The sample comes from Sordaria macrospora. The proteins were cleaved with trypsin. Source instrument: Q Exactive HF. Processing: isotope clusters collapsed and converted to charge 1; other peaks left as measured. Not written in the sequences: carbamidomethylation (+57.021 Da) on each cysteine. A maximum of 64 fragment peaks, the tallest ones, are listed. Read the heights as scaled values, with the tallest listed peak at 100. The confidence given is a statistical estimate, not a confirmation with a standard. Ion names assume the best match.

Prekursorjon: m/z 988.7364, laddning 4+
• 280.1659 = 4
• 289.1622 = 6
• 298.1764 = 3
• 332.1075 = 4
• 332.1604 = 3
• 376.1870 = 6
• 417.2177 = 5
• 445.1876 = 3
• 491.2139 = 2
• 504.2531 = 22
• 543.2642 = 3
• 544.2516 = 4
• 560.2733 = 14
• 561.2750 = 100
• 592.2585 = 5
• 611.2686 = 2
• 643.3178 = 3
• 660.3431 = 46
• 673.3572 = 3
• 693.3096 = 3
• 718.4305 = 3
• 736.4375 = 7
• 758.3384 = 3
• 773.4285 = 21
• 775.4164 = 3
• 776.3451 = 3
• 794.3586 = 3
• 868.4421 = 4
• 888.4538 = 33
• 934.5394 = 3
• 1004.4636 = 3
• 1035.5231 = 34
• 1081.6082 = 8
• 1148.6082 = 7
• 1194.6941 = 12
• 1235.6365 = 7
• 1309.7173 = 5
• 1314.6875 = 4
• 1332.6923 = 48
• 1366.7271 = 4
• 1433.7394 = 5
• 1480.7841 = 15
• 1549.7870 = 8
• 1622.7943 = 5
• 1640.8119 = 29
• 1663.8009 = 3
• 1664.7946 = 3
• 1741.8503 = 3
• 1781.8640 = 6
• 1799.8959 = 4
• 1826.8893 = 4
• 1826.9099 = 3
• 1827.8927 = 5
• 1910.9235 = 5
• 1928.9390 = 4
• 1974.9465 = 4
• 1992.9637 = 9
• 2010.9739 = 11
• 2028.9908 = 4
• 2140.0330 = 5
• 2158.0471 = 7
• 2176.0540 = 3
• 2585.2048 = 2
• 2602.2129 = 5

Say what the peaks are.
280.1659 → internal-PSL-H2O
289.1622 → y2
298.1764 → internal-PSL
332.1075 → internal-DDT
376.1870 → internal-FID
417.2177 → y3
491.2139 → internal-FIDD
504.2531 → y4
543.2642 → y5-H2O
544.2516 → y5-NH3
560.2733 → internal-PSLFD
561.2750 → y5
643.3178 → y6-NH3
660.3431 → y6
673.3572 → internal-PSLFDL
718.4305 → b7-H2O
736.4375 → b7
773.4285 → y7
888.4538 → y8
934.5394 → b9
1035.5231 → y9
1081.6082 → b10
1148.6082 → y10
1194.6941 → b11
1235.6365 → y11
1309.7173 → b12
1314.6875 → y12-H2O
1332.6923 → y12
1366.7271 → b13
1433.7394 → y13
1480.7841 → b14
1622.7943 → b15-H2O
1640.8119 → b15
1663.8009 → y15
1664.7946 → y15 isotope
1826.8893 → b16
1827.8927 → b16 isotope
1910.9235 → b17-NH3
2010.9739 → b18-H2O
2028.9908 → b18
2158.0471 → b19-H2O
2176.0540 → b19
2602.2129 → b23-H2O

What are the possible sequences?
LASLLTHPTFIDGNCWTTFIDDTPSLFDLVGSQNR (prob. 99%)